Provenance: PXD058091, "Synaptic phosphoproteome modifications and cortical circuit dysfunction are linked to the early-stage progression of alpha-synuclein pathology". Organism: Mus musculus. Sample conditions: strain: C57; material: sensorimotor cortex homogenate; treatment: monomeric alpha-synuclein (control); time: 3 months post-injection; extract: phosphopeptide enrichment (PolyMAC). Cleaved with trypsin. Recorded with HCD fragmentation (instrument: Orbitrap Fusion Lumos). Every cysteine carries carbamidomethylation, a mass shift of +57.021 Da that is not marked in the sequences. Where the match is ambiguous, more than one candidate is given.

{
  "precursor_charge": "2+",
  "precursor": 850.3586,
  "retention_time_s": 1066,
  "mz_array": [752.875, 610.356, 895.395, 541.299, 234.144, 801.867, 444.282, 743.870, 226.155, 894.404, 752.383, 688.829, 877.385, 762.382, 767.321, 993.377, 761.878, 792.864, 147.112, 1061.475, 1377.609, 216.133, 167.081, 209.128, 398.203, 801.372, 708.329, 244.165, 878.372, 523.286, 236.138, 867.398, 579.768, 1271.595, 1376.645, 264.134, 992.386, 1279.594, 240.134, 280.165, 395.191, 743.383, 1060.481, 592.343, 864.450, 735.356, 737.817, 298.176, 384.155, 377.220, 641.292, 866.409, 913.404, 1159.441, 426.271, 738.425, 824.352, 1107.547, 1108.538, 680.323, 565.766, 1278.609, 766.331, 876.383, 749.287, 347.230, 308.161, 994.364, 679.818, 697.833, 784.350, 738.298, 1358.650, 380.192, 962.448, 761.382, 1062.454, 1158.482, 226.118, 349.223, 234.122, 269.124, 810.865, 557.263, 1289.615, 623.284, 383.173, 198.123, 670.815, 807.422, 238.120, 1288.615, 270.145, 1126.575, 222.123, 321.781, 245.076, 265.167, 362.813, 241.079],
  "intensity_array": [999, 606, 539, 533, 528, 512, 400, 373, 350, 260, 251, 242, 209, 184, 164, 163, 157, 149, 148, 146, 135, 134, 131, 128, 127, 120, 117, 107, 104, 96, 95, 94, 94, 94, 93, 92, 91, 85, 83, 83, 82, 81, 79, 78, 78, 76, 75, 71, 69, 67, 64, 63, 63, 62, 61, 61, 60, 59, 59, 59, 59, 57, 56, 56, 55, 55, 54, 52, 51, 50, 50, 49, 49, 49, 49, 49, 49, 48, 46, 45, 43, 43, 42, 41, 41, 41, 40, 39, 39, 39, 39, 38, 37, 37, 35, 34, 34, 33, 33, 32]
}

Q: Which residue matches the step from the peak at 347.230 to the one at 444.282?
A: With a residue mass of 97.053, proline (P) matches the gap of 97.052.

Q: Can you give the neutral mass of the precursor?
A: 1698.703 Da; that is (m/z − 1.00728) times 2.

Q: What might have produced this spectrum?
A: KPGNNEGS[Phospho]GAPS[Phospho]PLSK
Assignment confidence: near certain

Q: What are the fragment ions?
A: y1 (147.112); b2-17 (209.128); y2-18 (216.133); int. GAP (226.118); b2 (226.155); y2 (234.144); b3-18 (265.167); int. PGN (269.124); int. PLS-18 (280.165); int. PLS (298.176); y3 (347.230); b4-17 (380.192); y4-18 (426.271); y4 (444.282); y6-98 (610.356); b6-17 (623.284); y6 (708.329); y8-98 (738.425); prec-98^2+ (801.372); b10-98 (894.404); y10-98 (962.448); b10 (992.386)

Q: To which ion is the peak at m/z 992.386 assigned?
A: The ion observed at m/z 992.386 is b10. It represents the first 10 residues (KPGNNEGSGA), charge 1+.

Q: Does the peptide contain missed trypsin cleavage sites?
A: No missed cleavages.